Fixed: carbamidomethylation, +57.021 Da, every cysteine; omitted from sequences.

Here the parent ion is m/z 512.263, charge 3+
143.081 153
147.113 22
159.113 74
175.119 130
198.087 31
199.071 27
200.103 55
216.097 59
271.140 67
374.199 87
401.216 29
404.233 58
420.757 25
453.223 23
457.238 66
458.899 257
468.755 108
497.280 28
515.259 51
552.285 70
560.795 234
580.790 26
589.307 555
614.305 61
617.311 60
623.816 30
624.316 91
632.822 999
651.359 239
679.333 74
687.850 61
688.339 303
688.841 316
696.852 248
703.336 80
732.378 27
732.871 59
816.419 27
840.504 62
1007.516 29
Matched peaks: 175.12 is y1+ +R, 497.28 is y4+ +PPQ, 651.36 is y6+ +PG, 404.23 is y7++ +R, 468.76 is y8++ +E, 560.80 is y10++ +PS, 589.31 is y11++ +G, 632.82 is y12++ +S, 696.85 is y13++ +Q, 732.38 is y14++ +A, 143.08 is b2+ +AA, 271.14 is b3+ +Q, 552.29 is y10-NH3++, 580.79 is y11-NH3++, 623.82 is y12-H2O++, 687.85 is y13-H2O++, 688.34 is y13-NH3++, 198.09 is int(QS-H2O), 200.10 is int(AQ), 216.10 is int(QS), 688.84 is y13-NH3++ M+1
Leading candidate: AAQSGPSERPGPPQR
Confidence: 99%
Theoretical neutral mass: 1533.7648 Da
Matched intensity: 76%
Bonds covered: 10 of 14
Protein match: Disintegrin and metalloproteinase domain-containing protein 15 (ADAM15, Q13444)
Protein positions: 737-751
Species: Homo sapiens
Observed mass: 1533.767 Da

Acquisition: Source species: Homo sapiens. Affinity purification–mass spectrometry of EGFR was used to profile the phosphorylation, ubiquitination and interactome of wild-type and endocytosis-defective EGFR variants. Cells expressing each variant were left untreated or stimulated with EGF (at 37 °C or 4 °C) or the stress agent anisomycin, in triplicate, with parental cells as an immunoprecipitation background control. Sample conditions: material: cells; genotype: wild type EGFR; extract: EGFR immunoprecipitate; method: AP-MS, Q Exactive. Cleaved with trypsin. Peptide fragmentation: HCD.